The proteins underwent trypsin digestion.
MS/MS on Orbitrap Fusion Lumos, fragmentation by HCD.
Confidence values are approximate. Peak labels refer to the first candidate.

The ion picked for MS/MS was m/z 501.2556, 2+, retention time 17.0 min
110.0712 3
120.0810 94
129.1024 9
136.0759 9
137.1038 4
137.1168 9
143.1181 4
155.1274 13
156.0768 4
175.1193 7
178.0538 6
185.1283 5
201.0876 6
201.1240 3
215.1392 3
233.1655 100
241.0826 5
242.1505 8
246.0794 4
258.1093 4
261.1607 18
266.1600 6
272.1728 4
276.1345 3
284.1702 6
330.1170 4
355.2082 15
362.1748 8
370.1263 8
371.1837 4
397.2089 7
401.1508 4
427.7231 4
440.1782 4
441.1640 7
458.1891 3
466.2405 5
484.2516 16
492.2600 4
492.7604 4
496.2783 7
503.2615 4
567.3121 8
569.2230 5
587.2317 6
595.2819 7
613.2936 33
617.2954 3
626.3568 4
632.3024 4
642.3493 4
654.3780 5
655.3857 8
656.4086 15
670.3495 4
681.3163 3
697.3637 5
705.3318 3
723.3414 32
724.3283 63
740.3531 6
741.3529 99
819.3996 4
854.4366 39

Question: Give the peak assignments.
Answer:
233.1655: a2
741.3529: y6
120.0810: imm F
724.3283: y6-NH3
854.4366: y7
613.2936: y5
723.3414: y6-H2O
261.1607: b2
484.2516: y4
355.2082: y3
155.1274: y1
137.1168: y1-H2O
242.1505: internal-LQ
362.1748: y6-H2O^2+
595.2819: y5-H2O
284.1702: y2
201.0876: internal-EA
266.1600: y2-H2O
466.2405: y4-H2O
371.1837: y6^2+
427.7231: y7^2+
258.1093: internal-QE
458.1891: internal-QEEA

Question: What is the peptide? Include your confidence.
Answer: FLQEEAEK(+8.01)
Certainty: 0.99

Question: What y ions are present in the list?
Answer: y1, y2, y3, y4, y5, y6 and y7.

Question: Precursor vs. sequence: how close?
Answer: m/z (calc) = 501.2551; error = +1.0 ppm.

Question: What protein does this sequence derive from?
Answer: Plectin (PLEC, Q15149), residues 2402 to 2409.

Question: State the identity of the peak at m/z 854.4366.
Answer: m/z 854.4366 represents y7, namely the last 7 residues (LQEEAEK), charge 1+.